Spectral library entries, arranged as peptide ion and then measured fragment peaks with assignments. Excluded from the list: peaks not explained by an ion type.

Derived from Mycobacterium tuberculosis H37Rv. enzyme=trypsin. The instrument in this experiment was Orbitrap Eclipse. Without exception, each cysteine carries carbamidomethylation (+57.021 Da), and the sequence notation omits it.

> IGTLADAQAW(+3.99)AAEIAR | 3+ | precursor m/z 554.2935
143.118   11 a2
157.133   15 internal-LA-CO
171.113   14 b2
175.119   39 y1
185.129   11 internal-LA
187.144   15 internal-TL-CO
200.103   11 internal-AQ
215.139   11 internal-TL
246.156   16 y2
254.150   21 b3-H2O
272.162   16 b3
343.198   10 internal-GTLA
359.241   29 y3
386.168   11 internal-ADAQ
488.284   36 y4
559.320   82 y5
571.310   12 b6
630.358   100 y6
752.395   15 b8-H2O
802.424   11 y7-H2O
803.410   18 y7-NH3
820.433   45 y7
891.467   36 y8
Probability: 90%